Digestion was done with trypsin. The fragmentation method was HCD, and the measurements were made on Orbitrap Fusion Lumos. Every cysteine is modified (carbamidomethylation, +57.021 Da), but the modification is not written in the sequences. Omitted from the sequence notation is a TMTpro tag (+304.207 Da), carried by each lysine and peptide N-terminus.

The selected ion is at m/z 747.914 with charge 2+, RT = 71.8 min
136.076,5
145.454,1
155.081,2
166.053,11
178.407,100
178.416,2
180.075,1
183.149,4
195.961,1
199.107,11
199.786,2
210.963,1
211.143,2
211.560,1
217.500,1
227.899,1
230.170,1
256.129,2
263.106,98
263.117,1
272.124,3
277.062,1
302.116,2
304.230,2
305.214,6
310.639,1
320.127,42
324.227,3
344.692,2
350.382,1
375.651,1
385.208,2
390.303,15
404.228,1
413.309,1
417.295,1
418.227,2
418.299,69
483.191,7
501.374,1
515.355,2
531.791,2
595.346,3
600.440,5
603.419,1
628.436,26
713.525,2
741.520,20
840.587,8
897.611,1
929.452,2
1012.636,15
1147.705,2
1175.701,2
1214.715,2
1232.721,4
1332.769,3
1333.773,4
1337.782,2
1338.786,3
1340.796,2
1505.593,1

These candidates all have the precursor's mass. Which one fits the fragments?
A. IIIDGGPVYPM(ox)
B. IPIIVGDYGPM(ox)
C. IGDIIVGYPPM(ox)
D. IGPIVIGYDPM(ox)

Candidate B: IPIIVGDYGPM(ox). Counting the matched b and y ions gives 4 for A, 13 for B, 4 for C and 5 for D.

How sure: very strong
Peak labels:
imm. Y: 136.076
int(GP): 155.081
y1: 166.053
int(PI-CO): 183.149
y2-CH4SO: 199.107
int(PI): 211.143
y3-CH4SO: 256.129
y2: 263.106
int(VGD): 272.124
y3-H2O: 302.116
whole tag: 305.214
y3: 320.127
int(PII): 324.227
int(IVGD): 385.208
a1: 390.303
b1: 418.299
y4: 483.191
b2: 515.355
int(PIIVGD): 595.346
a3: 600.440
b3: 628.436
a4: 713.525
b4: 741.520
b5: 840.587
b6: 897.611
b7: 1012.636
a8: 1147.705
b8: 1175.701
b9-H2O: 1214.715
b9: 1232.721